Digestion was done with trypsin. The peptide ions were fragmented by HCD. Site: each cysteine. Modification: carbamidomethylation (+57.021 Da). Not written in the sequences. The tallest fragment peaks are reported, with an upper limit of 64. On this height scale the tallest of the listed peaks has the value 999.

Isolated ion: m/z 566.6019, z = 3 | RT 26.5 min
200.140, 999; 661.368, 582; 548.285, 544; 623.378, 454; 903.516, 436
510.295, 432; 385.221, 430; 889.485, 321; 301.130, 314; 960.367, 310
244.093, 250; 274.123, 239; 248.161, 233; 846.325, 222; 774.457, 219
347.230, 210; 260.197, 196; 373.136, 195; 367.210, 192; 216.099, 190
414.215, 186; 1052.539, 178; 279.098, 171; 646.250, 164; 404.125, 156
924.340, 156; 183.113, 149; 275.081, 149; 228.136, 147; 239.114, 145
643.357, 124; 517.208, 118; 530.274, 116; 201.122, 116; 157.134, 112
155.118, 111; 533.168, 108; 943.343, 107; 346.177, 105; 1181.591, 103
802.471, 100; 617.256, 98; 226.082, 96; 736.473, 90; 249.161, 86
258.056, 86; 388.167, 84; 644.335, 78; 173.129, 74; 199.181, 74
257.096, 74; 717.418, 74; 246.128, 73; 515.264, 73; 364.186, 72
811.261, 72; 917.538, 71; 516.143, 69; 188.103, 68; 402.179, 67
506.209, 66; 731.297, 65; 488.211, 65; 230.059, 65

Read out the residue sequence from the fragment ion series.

The precursor m/z of 566.6019 at charge 3+ translates to a neutral mass of 1696.784 Da.

The y ions, taken from the C-terminus, build up from water plus a proton (19.018):
y2 248.161: +229.143 = a gap that may be K + T (this step gives no order)
y3 385.221: +137.060 = H
y4 548.285: +163.064 = Y
y5 661.368: +113.083 = L/I
y6 774.457: +113.089 = L/I
y7 889.485: +115.028 = D
y8 1052.539: +163.054 = Y
y9 1181.591: +129.052 = E
Step from the final y ion to the whole peptide (MH+): 516.20 = an open gap

With a proton (1.007) as the starting point, the b ladder from the N-terminus reads:
b2 274.123: +273.116 = a gap that may be C(+57.02) + L/I, or S + W (this step gives no order)
b3 388.167: +114.044 = N
b4 517.208: +129.041 = E
b5 646.250: +129.042 = E
b7 924.340: +278.090 = a gap that may be D + Y, or F + M, or M + M(+15.99) (this step gives no order)

These steps get as far as {273.116}NEEYDLLYH{229.143}, leaving the gaps open. Each L may be isoleucine.

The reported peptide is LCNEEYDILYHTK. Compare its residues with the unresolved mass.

The gap of 273.116 is LC[Carbamidomethyl], calculated 273.115.
The gap of 229.143 is TK, calculated 229.143.
Peptide mass: 1696.777 Da (calculated).

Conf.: 99%
Ion assignments: 246.128 -> a2; 248.161 -> y2; 274.123 -> b2; 367.210 -> y3-H2O; 373.136 -> int NEE; 385.221 -> y3; 388.167 -> b3; 402.179 -> int YHT; 404.125 -> int CNE; 414.215 -> int LYH; 515.264 -> int LYHT; 517.208 -> b4; 530.274 -> y4-H2O; 533.168 -> int CNEE; 548.285 -> y4; 643.357 -> y5-H2O; 644.335 -> y5-NH3; 646.250 -> b5; 661.368 -> y5; 774.457 -> y6; 889.485 -> y7; 924.340 -> b7; 1052.539 -> y8; 1181.591 -> y9
Probably mixed in: TDRDENDNIIYSLK, 3+, precursor 565.95. Ions: 260.197 -> y2; 347.230 -> y3; 488.211 -> b4; 510.295 -> y4; 617.256 -> b5; 623.378 -> y5; 731.297 -> b6; 846.325 -> b7; 960.367 -> b8